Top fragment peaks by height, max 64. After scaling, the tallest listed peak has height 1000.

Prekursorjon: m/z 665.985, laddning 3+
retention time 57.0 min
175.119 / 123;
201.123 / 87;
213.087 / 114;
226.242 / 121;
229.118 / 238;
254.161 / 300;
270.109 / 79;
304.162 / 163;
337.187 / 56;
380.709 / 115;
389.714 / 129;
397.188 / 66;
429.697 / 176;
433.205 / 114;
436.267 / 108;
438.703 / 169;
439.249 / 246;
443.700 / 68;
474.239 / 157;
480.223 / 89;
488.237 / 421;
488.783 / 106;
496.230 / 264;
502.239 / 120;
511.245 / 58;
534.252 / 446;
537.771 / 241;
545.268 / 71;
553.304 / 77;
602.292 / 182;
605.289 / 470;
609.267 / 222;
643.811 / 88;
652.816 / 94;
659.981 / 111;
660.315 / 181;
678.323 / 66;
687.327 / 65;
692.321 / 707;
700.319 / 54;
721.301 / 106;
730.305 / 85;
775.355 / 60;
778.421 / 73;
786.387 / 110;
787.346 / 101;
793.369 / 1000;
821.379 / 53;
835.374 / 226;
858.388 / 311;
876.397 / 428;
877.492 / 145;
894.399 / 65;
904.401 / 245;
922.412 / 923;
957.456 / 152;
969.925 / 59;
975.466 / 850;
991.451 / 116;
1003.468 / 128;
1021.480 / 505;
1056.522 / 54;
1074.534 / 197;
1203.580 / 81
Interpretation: RPLS[Phospho]PSSAVVETSATEER
Assignment confidence: 95%
Close rivals: none
PTMs: phosphorylation on S4
Molecular formula: C79H135N24O34P
Theoretical neutral mass: 1994.9310 Da
Intensity explained: 79%
Bond coverage: 10 of 17
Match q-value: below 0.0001
Neutral mass: 1994.933 Da
Fragment assignments: y7 793.369, y8 922.412, b9 975.466, y6 692.321, y9 1021.480, y5 605.289, b8 876.397, b9++ 488.237, b8-H2O 858.388, b2 254.161, b9-H3PO4++ 439.249, y8-H2O 904.401, b10++ 537.771, internal-VE 229.118, b10 1074.534, b11++ 602.292, precursor-NH3+++ 660.315, b8-H2O++ 429.697, b8++ 438.703, y2 304.162, b9-H2O 957.456, b9-H3PO4 877.492, b8-H3PO4++ 389.714, y9-H2O 1003.468, y1 175.119, y9-H2O++ 502.239, y3 433.205, precursor-H2O+++ 659.981, b4-H3PO4 436.267, b10-H3PO4++ 488.783, b7-H2O 787.346, b12++ 652.816, b12-H2O++ 643.811, internal-VE-CO 201.123, b11 1203.580, b11-H3PO4++ 553.304, b8-H3PO4 778.421, y7++ 397.188, b13-H2O++ 687.327, y7-H2O 775.355, y9++ 511.245, b6-H2O 700.319, b10-H2O 1056.522

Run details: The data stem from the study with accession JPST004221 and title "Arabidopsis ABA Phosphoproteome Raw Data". Sample species: Arabidopsis thaliana. Proteins were cut into peptides with trypsin. The spectra come from Q Exactive, and fragmentation was by HCD.